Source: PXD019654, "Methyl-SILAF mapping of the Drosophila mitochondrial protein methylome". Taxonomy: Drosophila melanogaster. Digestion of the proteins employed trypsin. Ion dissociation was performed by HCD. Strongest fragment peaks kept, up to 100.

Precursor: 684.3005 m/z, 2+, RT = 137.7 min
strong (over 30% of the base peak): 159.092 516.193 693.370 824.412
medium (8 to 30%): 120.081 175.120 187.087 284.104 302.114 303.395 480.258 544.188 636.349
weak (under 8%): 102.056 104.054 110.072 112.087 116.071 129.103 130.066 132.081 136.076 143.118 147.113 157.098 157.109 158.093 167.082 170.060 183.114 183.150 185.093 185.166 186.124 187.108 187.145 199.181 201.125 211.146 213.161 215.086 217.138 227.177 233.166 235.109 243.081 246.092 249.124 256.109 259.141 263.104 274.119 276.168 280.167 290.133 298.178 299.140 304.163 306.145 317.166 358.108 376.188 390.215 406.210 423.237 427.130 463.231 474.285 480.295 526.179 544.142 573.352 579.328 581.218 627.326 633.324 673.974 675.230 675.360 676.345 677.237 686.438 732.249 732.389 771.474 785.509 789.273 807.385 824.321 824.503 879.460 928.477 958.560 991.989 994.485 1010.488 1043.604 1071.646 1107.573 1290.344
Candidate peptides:
* C(+39.99)VDWMGGVGFTR - 0.75
* something unlisted - 0.25
Measured neutral mass: 1366.586 Da
Peak labels:
- 175.12: y1
- 276.17: y2
- 423.24: y3
- 480.26: y4
- 579.33: y5
- 636.35: y6
- 693.37: y7
- 824.41: y8
- 1010.49: y9
- 243.08: b2
- 358.11: b3
- 544.19: b4
- 675.23: b5
- 732.25: b6
- 789.27: b7
- 157.11: y1-H2O
- 158.09: y1-NH3
- 259.14: y2-NH3
- 406.21: y3-NH3
- 463.23: y4-NH3
- 675.36: y7-H2O
- 676.35: y7-NH3
- 807.39: y8-NH3
- 526.18: b4-H2O
- 215.09: a2
- 516.19: a4
- 129.10: int. GV-CO
- 157.10: int. GV
- 246.09: int. MGG
- 249.12: int. FT
- 274.12: int. DW-CO
- 302.11: int. DW
- 306.15: int. GFT
- 104.05: immonium M
- 112.09: immonium R-NH3
- 120.08: immonium F
- 159.09: immonium W